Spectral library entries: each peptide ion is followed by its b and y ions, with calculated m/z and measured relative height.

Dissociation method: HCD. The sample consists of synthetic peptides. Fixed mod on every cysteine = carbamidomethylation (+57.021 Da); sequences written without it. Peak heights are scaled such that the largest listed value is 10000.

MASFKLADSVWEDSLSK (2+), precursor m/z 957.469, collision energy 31
147.113 = 3301 = y1
203.085 = 4199 = b2
234.145 = 6802 = y2
290.117 = 5601 = b3
347.229 = 1899 = y3
434.261 = 5601 = y4
437.185 = 1500 = b4
549.288 = 3799 = y5
565.280 = 1899 = b5
678.364 = 7900 = b6
739.380 = 2500 = y13++
749.401 = 2600 = b7
784.359 = 300 = b14++
812.914 = 800 = y14++
856.430 = 1000 = y15++
864.428 = 7100 = b8
884.417 = 300 = b16++
891.949 = 300 = y16++
951.460 = 500 = b9
963.478 = 1200 = y8
1050.529 = 6602 = b10
1165.537 = 5200 = y10
1236.574 = 10000 = y11
1349.658 = 7700 = y12
1365.651 = 700 = b12
1477.753 = 2200 = y13
1480.678 = 500 = b13
1624.822 = 300 = y14
1711.854 = 500 = y15

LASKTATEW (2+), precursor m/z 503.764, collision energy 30
185.128 = 4500 = b2
205.097 = 10000 = y1
272.160 = 200 = b3
334.140 = 1200 = y2
400.255 = 300 = b4
435.187 = 300 = y3
501.303 = 500 = b5
506.225 = 200 = y4
572.340 = 700 = b6
607.272 = 400 = y5
673.388 = 1200 = b7
735.367 = 800 = y6
802.430 = 3401 = b8
822.399 = 7700 = y7
893.436 = 3501 = y8

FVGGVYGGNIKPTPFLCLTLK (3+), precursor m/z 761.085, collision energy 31
147.113 = 638 = y1
247.144 = 3191 = b2
260.197 = 851 = y2
304.166 = 638 = b3
361.187 = 1489 = b4
361.245 = 1064 = y3
460.255 = 319 = b5
474.329 = 532 = y4
496.286 = 638 = y8++
595.336 = 213 = y10++
634.359 = 958 = y5
659.384 = 532 = y11++
747.443 = 532 = y6
772.947 = 213 = y13++
801.458 = 425 = y14++
829.969 = 1489 = y15++
894.512 = 213 = y7
911.500 = 2979 = y16++
961.034 = 425 = y17++
964.489 = 213 = b10
989.545 = 851 = y18++
991.565 = 1809 = y8
1018.056 = 10000 = y19++
1067.590 = 532 = y20++
1068.072 = 745 = b20++
1092.612 = 213 = y9
1189.665 = 6807 = y10
1317.760 = 1915 = y11
1430.844 = 425 = y12
1658.930 = 319 = y15

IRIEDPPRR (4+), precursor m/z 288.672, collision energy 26
175.119 = 400 = y1
214.640 = 400 = y3++
263.166 = 10000 = y4++
270.192 = 800 = b2
346.865 = 400 = y8+++
383.277 = 200 = b3
385.201 = 200 = y6++
428.273 = 600 = y3
512.319 = 100 = b4

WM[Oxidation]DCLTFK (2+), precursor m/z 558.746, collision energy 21
147.113 = 1200 = y1
294.181 = 1500 = y2
334.122 = 3401 = b2
395.229 = 1300 = y3
449.149 = 600 = b3
465.707 = 400 = y7++
508.313 = 300 = y4
668.344 = 1200 = y5
722.264 = 300 = b5
783.371 = 10000 = y6
823.311 = 500 = b6
930.406 = 4500 = y7
970.380 = 500 = b7

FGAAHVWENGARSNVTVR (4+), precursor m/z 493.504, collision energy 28
175.119 = 400 = y1
205.097 = 500 = b2
242.619 = 200 = b5++
276.134 = 200 = b3
375.235 = 200 = y3
451.762 = 100 = y8++
480.273 = 600 = y9++
484.230 = 700 = b5
537.294 = 1700 = y10++
542.282 = 1700 = y14+++
565.961 = 700 = y15+++
583.299 = 300 = b6
589.640 = 1700 = y16+++
601.815 = 1600 = y11++
608.647 = 10000 = y17+++
694.855 = 4299 = y12++
744.389 = 2400 = y13++
812.919 = 400 = y14++
848.437 = 200 = y15++

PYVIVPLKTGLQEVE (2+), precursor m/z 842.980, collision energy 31
148.060 = 900 = y1
247.129 = 700 = y2
261.123 = 2800 = b2
360.192 = 9702 = b3
376.171 = 100 = y3
473.276 = 4199 = b4
504.230 = 200 = y4
557.311 = 300 = y10++
572.344 = 3799 = b5
655.398 = 100 = b12++
669.397 = 100 = b6
719.919 = 800 = b13++
769.453 = 300 = b14++
775.383 = 400 = y7
782.481 = 300 = b7
903.478 = 700 = y8
1011.624 = 100 = b9
1016.562 = 200 = y9
1068.645 = 100 = b10
1113.615 = 10000 = y10
1181.729 = 300 = b11
1212.683 = 200 = y11
1309.788 = 200 = b12
1325.767 = 800 = y12
1438.830 = 400 = b13

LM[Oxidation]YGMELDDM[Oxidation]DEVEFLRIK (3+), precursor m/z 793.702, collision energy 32
147.113 = 1500 = y1
260.197 = 1500 = y2
261.127 = 8398 = b2
416.298 = 3000 = y3
424.190 = 1100 = b3
452.784 = 500 = y7++
517.306 = 500 = y8++
529.382 = 3000 = y4
648.337 = 900 = y10++
676.450 = 6401 = y5
705.850 = 1400 = y11++
741.295 = 700 = b6
763.364 = 1300 = y12++
805.493 = 10000 = y6
819.906 = 2000 = y13++
854.379 = 500 = b7
884.427 = 1600 = y14++
904.561 = 5400 = y7
949.947 = 1700 = y15++
978.458 = 2900 = y16++
1033.604 = 3401 = y8
1059.990 = 4099 = y17++
1148.631 = 3301 = y9
1295.666 = 1000 = y10
1410.693 = 1200 = y11
1525.720 = 2500 = y12
1638.804 = 1000 = y13

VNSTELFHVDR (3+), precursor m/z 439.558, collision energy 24
175.119 = 1200 = y1
214.119 = 2500 = b2
263.640 = 800 = y4++
290.146 = 800 = y2
301.151 = 300 = b3
337.174 = 700 = y5++
389.214 = 1500 = y3
393.716 = 1100 = y6++
458.238 = 2100 = y7++
508.762 = 2500 = y8++
526.273 = 3701 = y4
552.278 = 10000 = y9++
609.299 = 6899 = y10++
673.342 = 3799 = y5
786.426 = 1801 = y6
915.468 = 1400 = y7
1016.516 = 600 = y8

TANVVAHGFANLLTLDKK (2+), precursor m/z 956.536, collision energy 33
147.113 = 6499 = y1
173.092 = 3799 = b2
275.208 = 7700 = y2
287.135 = 10000 = b3
386.203 = 9399 = b4
390.235 = 3401 = y3
485.272 = 2900 = b5
503.319 = 2000 = y4
541.773 = 1300 = b11++
556.309 = 3101 = b6
598.315 = 800 = b12++
604.366 = 3501 = y5
678.885 = 3501 = y12++
693.368 = 3401 = b7
705.380 = 1000 = b14++
714.404 = 2700 = y13++
717.451 = 1700 = y6
750.389 = 2400 = b8
763.938 = 1700 = y14++
870.494 = 1400 = y16++
897.458 = 2000 = b9
906.012 = 1300 = y17++
944.578 = 1200 = y8
968.495 = 1700 = b10
1015.615 = 1899 = y9
1082.538 = 5498 = b11
1162.683 = 2200 = y10
1195.622 = 3501 = b12
1219.704 = 8599 = y11
1308.706 = 2400 = b13
1356.763 = 6201 = y12
1409.754 = 1400 = b14
1427.801 = 6001 = y13
1526.869 = 3101 = y14
1637.865 = 3301 = b16